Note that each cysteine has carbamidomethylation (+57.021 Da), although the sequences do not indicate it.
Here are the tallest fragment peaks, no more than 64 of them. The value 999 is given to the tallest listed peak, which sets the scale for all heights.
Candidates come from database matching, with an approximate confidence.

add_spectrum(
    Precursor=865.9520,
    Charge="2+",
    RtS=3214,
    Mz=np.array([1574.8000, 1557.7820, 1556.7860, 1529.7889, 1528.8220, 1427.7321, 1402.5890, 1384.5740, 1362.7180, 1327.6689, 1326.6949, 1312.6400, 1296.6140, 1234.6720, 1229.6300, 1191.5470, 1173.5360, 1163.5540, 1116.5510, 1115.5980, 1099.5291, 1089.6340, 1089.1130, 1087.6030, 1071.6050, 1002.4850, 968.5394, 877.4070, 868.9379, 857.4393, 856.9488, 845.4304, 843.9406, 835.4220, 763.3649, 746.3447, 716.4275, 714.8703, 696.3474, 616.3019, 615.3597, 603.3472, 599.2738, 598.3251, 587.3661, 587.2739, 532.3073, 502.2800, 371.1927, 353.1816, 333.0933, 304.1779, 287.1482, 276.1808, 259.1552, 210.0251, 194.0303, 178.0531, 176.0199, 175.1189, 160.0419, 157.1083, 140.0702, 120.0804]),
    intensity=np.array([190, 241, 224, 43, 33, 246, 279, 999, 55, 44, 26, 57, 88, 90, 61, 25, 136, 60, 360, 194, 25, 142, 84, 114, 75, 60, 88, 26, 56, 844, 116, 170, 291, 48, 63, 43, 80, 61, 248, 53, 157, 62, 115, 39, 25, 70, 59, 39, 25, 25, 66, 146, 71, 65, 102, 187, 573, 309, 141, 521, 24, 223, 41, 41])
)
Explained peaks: F immonium at 120.0804, y1-H2O at 157.1083, y1 at 175.1189, a2 at 276.1808, b2-NH3 at 287.1482, b2 at 304.1779, b4 at 502.2800, a5 at 587.3661, b5-NH3 at 598.3251, y5-NH3 at 599.2738, b5 at 615.3597, y5 at 616.3019, y6-NH3 at 746.3447, y6 at 763.3649, precursor-H2O^2 at 856.9488, precursor-NH3^2 at 857.4393, y7 at 877.4070, b9 at 968.5394, a10 at 1087.6030, y10-NH3 at 1099.5291, b10 at 1115.5980, y10 at 1116.5510, y11 at 1229.6300, y12-H2O at 1312.6400, b12 at 1326.6949, b13 at 1427.7321, b14 at 1556.7860, y14-NH3 at 1557.7820, y14 at 1574.8000
First choice: RFPTLPAANFPNTER
Match probability: 0.99
Next best: none in contention
Modified residues: none
Molecular formula: C78H119N23O22
Calculated monoisotopic mass: 1729.8900 Da
Precursor mass error: -0.3 ppm
Share of listed intensity explained: 48%
Cleavages seen: 10 of 14
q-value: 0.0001
Protein match: Phycobiliprotein ApcE (apcE, Q55544)
Protein positions: 857-871
Protein's organism: Synechocystis sp.
Observed mass: 1729.889 Da
Residues whose order the peaks leave open: P3-T4, P6-A8, P11-N12

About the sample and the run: Sample source (organism): Synechocystis sp. PCC 6803 substr. GT-S. The sample: treatment: BS3 chemical cross-linking. Proteolytic enzyme: trypsin. Instrument | Q Exactive HF.